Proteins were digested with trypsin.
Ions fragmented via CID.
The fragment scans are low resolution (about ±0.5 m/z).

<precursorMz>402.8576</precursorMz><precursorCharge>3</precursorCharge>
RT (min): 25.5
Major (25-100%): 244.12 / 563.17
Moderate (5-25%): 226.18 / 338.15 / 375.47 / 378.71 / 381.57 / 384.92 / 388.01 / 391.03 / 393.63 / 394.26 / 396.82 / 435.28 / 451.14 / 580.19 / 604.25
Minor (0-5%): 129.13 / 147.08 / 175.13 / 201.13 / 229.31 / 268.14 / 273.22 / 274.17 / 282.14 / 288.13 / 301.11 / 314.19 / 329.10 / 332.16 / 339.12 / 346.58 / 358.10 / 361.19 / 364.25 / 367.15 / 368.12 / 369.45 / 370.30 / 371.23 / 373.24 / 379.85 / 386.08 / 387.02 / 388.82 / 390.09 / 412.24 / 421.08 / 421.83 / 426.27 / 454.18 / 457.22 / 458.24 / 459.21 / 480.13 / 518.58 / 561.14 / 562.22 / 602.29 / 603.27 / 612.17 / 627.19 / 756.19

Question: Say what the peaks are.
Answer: y1 +R (175.13), y2 +Y (338.15), y3 +L (451.14), y3++ (226.18), y4 +E (580.19), b4 (480.13), b5 +M(ox) (627.19), b5++ (314.19), b6 +E (756.19), b6++ (378.71), b7++ +L (435.28), y4-NH3 (563.17), prec-H2O+++ (396.82)

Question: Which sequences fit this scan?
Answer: VHQDM(ox)ELYR (0.98)

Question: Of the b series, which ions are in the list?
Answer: b4, b5, b6 and b7.

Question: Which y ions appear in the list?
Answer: y1, y2, y3 and y4.